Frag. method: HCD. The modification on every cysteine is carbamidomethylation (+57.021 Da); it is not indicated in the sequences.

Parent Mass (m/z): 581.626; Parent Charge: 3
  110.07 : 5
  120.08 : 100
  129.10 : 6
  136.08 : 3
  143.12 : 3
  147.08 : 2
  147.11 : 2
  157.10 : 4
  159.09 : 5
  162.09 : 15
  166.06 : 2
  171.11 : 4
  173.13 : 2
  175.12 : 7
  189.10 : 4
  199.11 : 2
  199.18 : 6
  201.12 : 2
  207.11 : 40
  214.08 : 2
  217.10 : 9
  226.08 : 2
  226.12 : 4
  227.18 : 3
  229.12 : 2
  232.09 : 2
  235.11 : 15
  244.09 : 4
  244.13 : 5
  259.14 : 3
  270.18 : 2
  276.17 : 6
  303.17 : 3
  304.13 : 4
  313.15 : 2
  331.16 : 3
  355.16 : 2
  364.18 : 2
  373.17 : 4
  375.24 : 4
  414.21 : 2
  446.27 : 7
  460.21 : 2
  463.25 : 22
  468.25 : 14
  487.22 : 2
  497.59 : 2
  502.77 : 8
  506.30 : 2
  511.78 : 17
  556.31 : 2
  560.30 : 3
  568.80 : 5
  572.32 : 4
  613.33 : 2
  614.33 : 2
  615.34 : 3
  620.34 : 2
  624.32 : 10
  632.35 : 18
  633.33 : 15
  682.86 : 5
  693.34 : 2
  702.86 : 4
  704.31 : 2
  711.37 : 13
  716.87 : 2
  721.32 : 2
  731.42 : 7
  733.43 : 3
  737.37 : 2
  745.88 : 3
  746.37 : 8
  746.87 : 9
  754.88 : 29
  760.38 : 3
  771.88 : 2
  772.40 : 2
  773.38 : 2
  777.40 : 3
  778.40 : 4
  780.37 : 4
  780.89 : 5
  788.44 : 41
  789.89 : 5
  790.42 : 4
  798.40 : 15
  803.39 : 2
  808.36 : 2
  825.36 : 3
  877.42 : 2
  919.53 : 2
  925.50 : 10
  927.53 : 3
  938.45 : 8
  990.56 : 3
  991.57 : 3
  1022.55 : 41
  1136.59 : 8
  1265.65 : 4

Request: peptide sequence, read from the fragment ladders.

The precursor ion at m/z 581.626 carries charge 3+, so its neutral mass is 1741.856 Da.

In the y series, reading runs from the C-terminus and begins at water plus a proton (19.018):
y1 175.12: +156.10 = R
y2 276.17: +101.05 = T
y3 375.24: +99.07 = V
y4 446.27: +71.03 = A
y5 632.35: +186.08 = W
y6 731.42: +99.07 = V
y7 788.44: +57.02 = G
y8 925.50: +137.06 = H
y9 1022.55: +97.05 = P
y10 1136.59: +114.04 = N
y11 1265.65: +129.06 = E
Subtract the last y ion from the whole peptide (MH+): 477.21 = a gap of unknown composition

Series: b; read from: N-terminus; start: a proton (1.007):
b2 235.11: +234.10 = a mass that would fit A + Y, or F + S, or H + P
b? 721.32: +486.21 = a gap of unknown composition

Given the precursor mass, the b ion at 235.11 and the y ion at 1265.65 break bonds that are 243.11 apart: a mass that would fit D + K, or G + W

The steps fix <234.10><243.11>ENPHGVWAVTR, where a mass stands for residues that they leave open.

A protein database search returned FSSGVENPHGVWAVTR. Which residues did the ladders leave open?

FS accounts for the 234.10 gap (calc. 234.100).
SGV accounts for the 243.11 gap (calc. 243.122).
The whole peptide comes to 1741.854 Da, against 1741.856 measured.

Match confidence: confident
Interpreted peaks: immonium H 110.07, immonium F 120.08, int(GV-CO) 129.10, int(AV-CO) 143.12, int(GV) 157.10, immonium W 159.09, int(AV) 171.11, int(VT-CO) 173.13, y1 175.12, int(VT) 201.12, a2 207.11, int(SSG-H2O) 214.08, b2-H2O 217.10, int(EN-H2O) 226.08, int(SGV-H2O) 226.12, int(VE) 229.12, int(SSG) 232.09, b2 235.11, int(EN) 244.09, int(SGV) 244.13, y2-NH3 259.14, y2 276.17, b3-H2O 304.13, int(SSGV) 331.16, int(SGVE) 373.17, y3 375.24, int(GVWA) 414.21, y4 446.27, y8++ 463.25, y9-H2O++ 502.77, y9++ 511.78, y10++ 568.80, y11-H2O++ 624.32, y5 632.35, y11++ 633.33, y12++ 682.86, y13-NH3++ 702.86, y13++ 711.37, b7 721.32, y6 731.42, y14-H2O++ 745.88, y14-NH3++ 746.37, y14-NH3++ iso1 746.87, y14++ 754.88, y7 788.44, y15-NH3++ 789.89, y15++ 798.40, y8 925.50, y9 1022.55, y10 1136.59, y11 1265.65